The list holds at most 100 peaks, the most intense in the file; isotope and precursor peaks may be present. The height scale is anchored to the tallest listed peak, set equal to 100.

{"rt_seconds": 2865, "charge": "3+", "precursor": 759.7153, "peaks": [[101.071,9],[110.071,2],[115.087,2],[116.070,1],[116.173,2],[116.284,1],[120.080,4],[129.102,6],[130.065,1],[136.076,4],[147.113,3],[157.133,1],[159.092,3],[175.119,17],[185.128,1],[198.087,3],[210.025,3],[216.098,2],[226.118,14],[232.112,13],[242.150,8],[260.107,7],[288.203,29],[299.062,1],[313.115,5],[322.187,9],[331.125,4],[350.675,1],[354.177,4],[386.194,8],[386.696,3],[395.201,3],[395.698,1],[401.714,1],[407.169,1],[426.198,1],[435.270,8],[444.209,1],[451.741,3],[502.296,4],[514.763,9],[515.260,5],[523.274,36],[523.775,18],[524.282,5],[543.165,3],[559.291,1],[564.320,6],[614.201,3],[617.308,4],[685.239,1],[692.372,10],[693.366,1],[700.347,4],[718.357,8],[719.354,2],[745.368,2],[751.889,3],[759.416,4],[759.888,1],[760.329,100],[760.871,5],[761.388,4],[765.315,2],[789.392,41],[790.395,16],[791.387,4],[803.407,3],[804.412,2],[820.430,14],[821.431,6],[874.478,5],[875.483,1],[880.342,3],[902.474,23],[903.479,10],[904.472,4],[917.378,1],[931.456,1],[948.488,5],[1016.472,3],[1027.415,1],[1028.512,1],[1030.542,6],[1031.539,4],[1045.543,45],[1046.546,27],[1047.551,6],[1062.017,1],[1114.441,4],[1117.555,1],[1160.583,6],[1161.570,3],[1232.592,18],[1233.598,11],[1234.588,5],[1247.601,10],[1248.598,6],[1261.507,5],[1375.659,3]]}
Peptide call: VRETMTALQSDPQQQELFR
Assignment confidence: confident, 99%
Elemental formula: C96H157N29O33S
Calculated monoisotopic mass: 2276.1219 Da
Precursor error: +0.9 ppm
Cleavages seen: 13 of 18
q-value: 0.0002
Organism: Felis catus
Observed mass: 2276.124 Da
Residues the ladder does not order: V1-M5, Q15-E16
Assignments: [(101.071, "Imm-Q"), (120.080, "b2-NH3++"), (157.133, "int AL-CO"), (175.119, "y1"), (185.128, "int AL"), (198.087, "int QS-H2O"), (216.098, "int QS"), (226.118, "int PQ"), (242.150, "int LQ"), (313.115, "int QSD-H2O"), (322.187, "y2"), (331.125, "int QSD"), (350.675, "b6-H2O++"), (354.177, "int PQQ"), (386.194, "b7-H2O++"), (386.696, "b7-H2O++ M+1"), (395.201, "b7++"), (401.714, "y6-H2O++"), (435.270, "y3"), (444.209, "int LQSD"), (451.741, "b8++"), (514.763, "y8-NH3++"), (515.260, "y8-NH3++ M+1"), (523.274, "y8++"), (523.775, "y8++ M+1"), (524.282, "y8++ M+2"), (559.291, "b10++"), (617.308, "b5"), (692.372, "y5"), (700.347, "b6-H2O"), (718.357, "b6"), (719.354, "b6 M+1"), (789.392, "b7"), (790.395, "b7 M+1"), (803.407, "y6-NH3"), (804.412, "y6-NH3 M+1"), (820.430, "y6"), (821.431, "y6 M+1"), (874.478, "a8"), (875.483, "a8 M+1"), (902.474, "b8"), (903.479, "b8 M+1"), (931.456, "y7-NH3"), (948.488, "y7"), (1028.512, "y8-NH3"), (1030.542, "b9"), (1031.539, "b9 M+1"), (1045.543, "y8"), (1046.546, "y8 M+1"), (1047.551, "y8 M+2"), (1232.592, "b11"), (1233.598, "b11 M+1"), (1247.601, "y10"), (1248.598, "y10 M+1"), (1375.659, "y11")]

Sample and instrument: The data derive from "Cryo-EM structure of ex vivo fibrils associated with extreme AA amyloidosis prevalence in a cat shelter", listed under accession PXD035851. Sampled organism(s): Felis catus. Recorded for this sample: strain: domestic short hair; material: kidney; health: AA amyloidosis with renal failure; setting: animal shelter. Protease for the digest: trypsin. Acquired on Q Exactive with HCD.